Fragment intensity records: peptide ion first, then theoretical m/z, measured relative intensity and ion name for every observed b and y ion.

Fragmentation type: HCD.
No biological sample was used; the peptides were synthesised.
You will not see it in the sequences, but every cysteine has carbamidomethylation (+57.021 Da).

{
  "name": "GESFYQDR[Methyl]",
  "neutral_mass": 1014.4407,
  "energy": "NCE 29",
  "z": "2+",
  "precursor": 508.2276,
  "mz": [829.384, 742.352, 595.283, 432.220, 421.172, 415.196, 371.680, 304.162, 298.145, 274.103, 189.135, 187.071],
  "h": [76, 36, 100, 34, 1, 6, 5, 9, 7, 13, 10, 35],
  "ann": ["y6", "y5", "y4", "y3", "b4", "y6(2+)", "y5(2+)", "y2", "y4(2+)", "b3", "y1", "b2"]
}

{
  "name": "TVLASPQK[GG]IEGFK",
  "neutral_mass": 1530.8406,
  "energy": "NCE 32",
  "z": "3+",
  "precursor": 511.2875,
  "mz": [1218.648, 1147.611, 1060.579, 963.526, 835.467, 666.370, 609.828, 593.329, 574.309, 530.793, 482.267, 480.245, 351.203, 314.207, 294.181, 201.123, 147.113],
  "h": [3, 14, 30, 8, 16, 11, 6, 14, 42, 100, 4, 10, 12, 4, 3, 38, 12],
  "ann": ["y10", "y9", "y8", "y7", "y6", "y11(2+)", "y10(2+)", "y5", "y9(2+)", "y8(2+)", "y7(2+)", "y4", "y3", "b3", "y2", "b2", "y1"]
}

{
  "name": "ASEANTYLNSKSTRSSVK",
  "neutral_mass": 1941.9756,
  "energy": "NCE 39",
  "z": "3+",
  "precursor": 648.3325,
  "mz": [1470.791, 1369.743, 1206.680, 1093.596, 979.553, 936.477, 892.961, 892.521, 828.439, 792.921, 764.426, 735.899, 685.375, 677.394, 603.844, 576.346, 547.302, 490.280, 446.764, 420.245, 382.717, 359.156, 333.213, 288.119, 246.181, 159.076, 147.113],
  "h": [5, 19, 54, 100, 62, 7, 10, 35, 38, 32, 87, 43, 45, 20, 60, 8, 44, 17, 7, 11, 2, 8, 5, 44, 11, 60, 41],
  "ann": ["y13", "y12", "y11", "y10", "y9", "y17(2+)", "y16(2+)", "y8", "y15(2+)", "y14(2+)", "y7", "y13(2+)", "y12(2+)", "y6", "y11(2+)", "y5", "y10(2+)", "y9(2+)", "y8(2+)", "y4", "y7(2+)", "b4", "y3", "b3", "y2", "b2", "y1"]
}

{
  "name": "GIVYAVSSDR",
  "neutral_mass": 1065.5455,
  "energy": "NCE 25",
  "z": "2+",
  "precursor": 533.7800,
  "mz": [896.447, 797.379, 690.382, 634.315, 603.350, 563.278, 504.282, 464.210, 448.727, 433.245, 399.193, 377.178, 290.146, 270.181, 175.119, 171.113],
  "h": [28, 100, 2, 91, 6, 70, 19, 62, 26, 12, 14, 17, 3, 77, 6, 62],
  "ann": ["y8", "y7", "b7", "y6", "b6", "y5", "b5", "y4", "y8(2+)", "b4", "y7(2+)", "y3", "y2", "b3", "y1", "b2"]
}